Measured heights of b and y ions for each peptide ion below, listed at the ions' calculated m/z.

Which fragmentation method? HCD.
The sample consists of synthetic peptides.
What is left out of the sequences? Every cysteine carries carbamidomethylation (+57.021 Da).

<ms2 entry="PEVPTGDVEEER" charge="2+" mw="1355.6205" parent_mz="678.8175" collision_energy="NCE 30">
<mz>1031.464 227.103 326.171 516.236 1130.532 565.770 934.411 661.315 833.364 304.162 1259.575 175.119 433.204 562.247 776.342 423.224 696.320 524.271 467.709 795.388</mz>
<intensity>1.00 0.79 0.34 0.20 0.11 0.09 0.08 0.07 0.05 0.03 0.03 0.02 0.02 0.02 0.01 0.01 0.01 0.01 0.01 0.01</intensity>
<annotation>"y_9" "b_2" "b_3" "y_9²⁺" "y_10" "y_10²⁺" "y_8" "y_5" "y_7" "y_2" "y_11" "y_1" "y_3" "y_4" "y_6" "b_4" "b_7" "b_5" "y_8²⁺" "b_8"</annotation>
</ms2>

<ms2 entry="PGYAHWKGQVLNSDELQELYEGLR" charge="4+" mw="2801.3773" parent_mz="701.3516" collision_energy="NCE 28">
<mz>841.900 637.330 879.457 898.442 750.414 474.267 1026.992 345.224 962.471 777.378 1007.516 561.602 684.997 641.983 518.588 599.297 504.261 619.327 1083.534 175.119 319.169 889.452 676.349 375.711 526.241 288.203 719.865 712.320 953.481 562.785 840.415 560.803 1124.564 389.182 1237.648 513.251 440.232 480.246 318.145 625.325 155.081 263.624</mz>
<intensity>1.00 0.85 0.47 0.46 0.42 0.34 0.30 0.26 0.20 0.19 0.19 0.15 0.13 0.13 0.08 0.07 0.07 0.07 0.06 0.06 0.06 0.06 0.05 0.05 0.04 0.03 0.03 0.03 0.03 0.02 0.02 0.02 0.02 0.02 0.02 0.01 0.01 0.01 0.01 0.01 0.01 0.01</intensity>
<annotation>"b_15²⁺" "y_5" "y_7" "b_16²⁺" "y_6" "y_4" "b_18²⁺" "y_3" "b_17²⁺" "b_14²⁺" "y_8" "b_15³⁺" "b_18³⁺" "b_17³⁺" "b_14³⁺" "b_16³⁺" "y_8²⁺" "b_11²⁺" "b_19²⁺" "y_1" "y_5²⁺" "y_15²⁺" "b_12²⁺" "y_6²⁺" "b_5" "y_2" "b_13²⁺" "b_6" "y_16²⁺" "b_10²⁺" "b_7" "y_9²⁺" "b_10" "b_4" "b_11" "b_9²⁺" "y_7²⁺" "b_13³⁺" "b_3" "y_10²⁺" "b_2" "b_5²⁺"</annotation>
</ms2>

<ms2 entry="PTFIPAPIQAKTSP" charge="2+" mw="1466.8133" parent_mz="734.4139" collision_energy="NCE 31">
<mz>346.176 1009.568 459.260 199.108 841.478 116.071 505.287 912.515 627.350 503.282 631.341 1122.652 203.103 421.243 1269.720 556.313 1036.583 837.487 1265.725 1352.757 561.830 724.403</mz>
<intensity>1.00 0.73 0.28 0.22 0.17 0.07 0.06 0.06 0.05 0.05 0.05 0.04 0.04 0.04 0.04 0.03 0.02 0.02 0.01 0.01 0.01 0.01</intensity>
<annotation>"b_3" "y_10" "b_4" "b_2" "y_8" "y_1" "y_10²⁺" "y_9" "b_6" "y_5" "y_6" "y_11" "y_2" "y_8²⁺" "y_12" "b_5" "b_10" "b_8" "b_12" "b_13" "y_11²⁺" "b_7"</annotation>
</ms2>

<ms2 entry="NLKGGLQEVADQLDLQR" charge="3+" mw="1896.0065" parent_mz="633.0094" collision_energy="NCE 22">
<mz>958.495 420.732 840.457 531.289 887.458 470.267 470.272 644.373 627.328 505.785 772.431 683.870 939.526 563.299 416.262 479.751 175.119 303.178 711.415 741.383 228.134 529.285 444.233 1010.563 356.211 1057.564 386.719 583.356 835.447 861.955 1125.590 1186.606 797.925 593.807 1253.648 657.836 322.690 413.251 891.989 714.378</mz>
<intensity>1.00 0.99 0.97 0.94 0.93 0.88 0.88 0.72 0.57 0.42 0.34 0.32 0.29 0.26 0.22 0.22 0.21 0.20 0.19 0.18 0.16 0.16 0.15 0.15 0.14 0.11 0.10 0.10 0.09 0.08 0.08 0.06 0.06 0.04 0.03 0.02 0.02 0.01 0.01 0.01</intensity>
<annotation>"y_8" "b_8²⁺" "b_8" "y_4" "y_7" "b_9²⁺" "b_5" "y_5" "b_12²⁺" "b_10²⁺" "y_6" "b_13²⁺" "b_9" "b_11²⁺" "y_3" "y_8²⁺" "y_1" "y_2" "b_7" "b_14²⁺" "b_2" "y_9²⁺" "y_7²⁺" "b_10" "b_7²⁺" "y_9" "y_6²⁺" "b_6" "y_15²⁺" "b_16²⁺" "b_11" "y_10" "b_15²⁺" "y_10²⁺" "b_12" "y_11²⁺" "y_5²⁺" "b_4" "y_16²⁺" "y_12²⁺"</annotation>
</ms2>

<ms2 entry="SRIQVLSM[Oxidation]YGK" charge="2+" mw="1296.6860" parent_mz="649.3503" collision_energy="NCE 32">
<mz>204.134 367.198 697.436 931.503 147.113 584.352 784.468 601.265 1151.588 1094.566 485.283 714.349 244.140 514.233 813.417 392.737 466.255 1054.560 357.224 941.476 576.298 349.221</mz>
<intensity>1.00 0.62 0.53 0.46 0.45 0.39 0.34 0.23 0.21 0.20 0.16 0.15 0.12 0.10 0.09 0.07 0.07 0.07 0.06 0.05 0.03 0.03</intensity>
<annotation>"y_2" "y_3" "b_6" "b_8" "y_1" "b_5" "b_7" "y_5" "b_10" "b_9" "b_4" "y_6" "b_2" "y_4" "y_7" "b_7²⁺" "b_8²⁺" "y_9" "b_3" "y_8" "b_10²⁺" "b_6²⁺"</annotation>
</ms2>

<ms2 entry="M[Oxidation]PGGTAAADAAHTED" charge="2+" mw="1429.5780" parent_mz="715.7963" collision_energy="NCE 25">
<mz>649.278 584.756 245.095 501.194 900.369 642.279 1186.497 1129.476 758.295 971.406 829.332 534.232 1067.458 602.260 486.207</mz>
<intensity>1.00 0.62 0.56 0.54 0.51 0.41 0.37 0.35 0.31 0.30 0.27 0.26 0.26 0.26 0.24</intensity>
<annotation>"b_14²⁺" "b_13²⁺" "b_2" "y_4" "y_9" "y_14²⁺" "y_13" "y_12" "y_7" "y_10" "y_8" "b_12²⁺" "b_12" "b_7" "y_10²⁺"</annotation>
</ms2>

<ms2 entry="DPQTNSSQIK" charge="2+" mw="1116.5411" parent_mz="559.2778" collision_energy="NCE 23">
<mz>777.410 501.764 676.362 453.238 147.113 442.193 905.469 562.320 260.197 341.146 213.087 971.443 475.287 858.359 388.255 643.268</mz>
<intensity>1.00 0.89 0.71 0.55 0.44 0.40 0.35 0.31 0.28 0.26 0.26 0.24 0.16 0.15 0.08 0.07</intensity>
<annotation>"y_7" "y_9²⁺" "y_6" "y_8²⁺" "y_1" "b_4" "y_8" "y_5" "y_2" "b_3" "b_2" "b_9" "y_4" "b_8" "y_3" "b_6"</annotation>
</ms2>

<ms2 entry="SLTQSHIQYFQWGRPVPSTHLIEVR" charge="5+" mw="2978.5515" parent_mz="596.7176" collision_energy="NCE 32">
<mz>516.314 629.398 274.187 201.123 383.732 175.119 823.960 403.230 822.089 526.298 887.989 766.457 641.351 730.920 961.523 592.329 1043.055 1051.589 738.392 667.330 1107.084 821.773 434.256 624.359 776.087 850.784 302.171 784.394 430.230 315.203 578.290</mz>
<intensity>1.00 0.98 0.78 0.77 0.41 0.30 0.24 0.23 0.22 0.22 0.18 0.17 0.17 0.16 0.15 0.15 0.14 0.13 0.13 0.13 0.11 0.11 0.10 0.08 0.07 0.07 0.04 0.04 0.04 0.04 0.04</intensity>
<annotation>"y_4" "y_5" "y_2" "b_2" "y_6²⁺" "y_1" "y_14²⁺" "y_3" "b_21³⁺" "y_9²⁺" "y_15²⁺" "y_6" "y_16³⁺" "y_13²⁺" "y_16²⁺" "y_15³⁺" "y_17²⁺" "y_9" "y_18³⁺" "b_11²⁺" "y_18²⁺" "y_20³⁺" "y_7²⁺" "y_11²⁺" "y_19³⁺" "y_21³⁺" "b_3" "b_20³⁺" "b_4" "y_5²⁺" "b_14³⁺"</annotation>
</ms2>

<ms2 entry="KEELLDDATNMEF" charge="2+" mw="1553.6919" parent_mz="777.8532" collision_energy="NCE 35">
<mz>166.086 1129.537 843.409 613.356 500.271 728.383 914.447 1015.494 387.187 258.145 630.792 295.129 1260.578 422.208 426.169 508.251 457.727 364.695 565.272</mz>
<intensity>1.00 0.70 0.62 0.56 0.41 0.40 0.38 0.32 0.26 0.22 0.11 0.11 0.10 0.08 0.06 0.05 0.03 0.02 0.02</intensity>
<annotation>"y_1" "b_10" "b_7" "b_5" "b_4" "b_6" "b_8" "b_9" "b_3" "b_2" "b_11²⁺" "y_2" "b_11" "b_7²⁺" "y_3" "b_9²⁺" "b_8²⁺" "b_6²⁺" "b_10²⁺"</annotation>
</ms2>